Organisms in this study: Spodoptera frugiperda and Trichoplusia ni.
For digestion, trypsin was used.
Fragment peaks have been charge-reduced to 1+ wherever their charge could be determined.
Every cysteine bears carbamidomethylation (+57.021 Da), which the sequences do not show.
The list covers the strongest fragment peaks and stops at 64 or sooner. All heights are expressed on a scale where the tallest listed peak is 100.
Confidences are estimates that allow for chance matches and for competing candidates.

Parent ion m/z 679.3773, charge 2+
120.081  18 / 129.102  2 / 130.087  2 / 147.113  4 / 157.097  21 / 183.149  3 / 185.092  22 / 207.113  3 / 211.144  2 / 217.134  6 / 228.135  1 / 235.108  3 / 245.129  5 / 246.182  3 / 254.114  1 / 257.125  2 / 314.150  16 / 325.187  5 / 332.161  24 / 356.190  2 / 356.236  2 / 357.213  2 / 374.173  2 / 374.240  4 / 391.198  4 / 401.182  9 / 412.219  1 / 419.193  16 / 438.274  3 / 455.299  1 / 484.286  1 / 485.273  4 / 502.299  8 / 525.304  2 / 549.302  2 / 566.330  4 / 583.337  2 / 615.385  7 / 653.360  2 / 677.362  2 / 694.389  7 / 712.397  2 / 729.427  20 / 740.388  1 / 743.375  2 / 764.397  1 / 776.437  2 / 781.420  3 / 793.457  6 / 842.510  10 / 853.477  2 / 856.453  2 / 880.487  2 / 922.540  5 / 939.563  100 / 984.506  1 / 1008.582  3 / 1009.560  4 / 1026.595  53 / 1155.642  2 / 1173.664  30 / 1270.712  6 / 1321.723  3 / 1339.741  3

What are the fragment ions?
{"147.11": "y1 +K", "246.18": "y2 +V", "374.24": "y3 +Q", "502.30": "y4 +Q", "615.39": "y5 +L", "729.43": "y6 +N", "842.51": "y7 +I", "939.56": "y8 +P", "1026.60": "y9 +S", "1173.66": "y10 +F", "1270.71": "y11 +P", "185.09": "b2 +SP", "332.16": "b3 +F", "419.19": "b4 +S", "743.38": "b7 +PIN", "856.45": "b8 +L", "129.10": "y1-H2O", "130.09": "y1-NH3", "357.21": "y3-NH3", "484.29": "y4-H2O", "485.27": "y4-NH3", "712.40": "y6-NH3", "922.54": "y8-NH3", "1008.58": "y9-H2O", "1009.56": "y9-NH3", "314.15": "b3-H2O", "401.18": "b4-H2O", "157.10": "a2", "391.20": "a4", "183.15": "PI-CO internal", "207.11": "FS-CO internal", "211.14": "PI internal", "217.13": "PF-CO internal", "228.14": "IN internal", "235.11": "FS internal", "245.13": "PF internal", "257.13": "QQ internal", "325.19": "PIN internal", "356.19": "NLQ internal", "412.22": "SPIN internal", "438.27": "PINL internal", "566.33": "PINLQ internal", "694.39": "PINLQQ internal", "120.08": "immonium F"}

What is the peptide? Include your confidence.
SPFSPINLQQVK
Confidence in the match: secure, 99%

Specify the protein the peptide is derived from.
Metastasis-associated protein MTA3 (LOC113504993, A0A7E5WRR6, Trichoplusia ni), residues 557 to 568.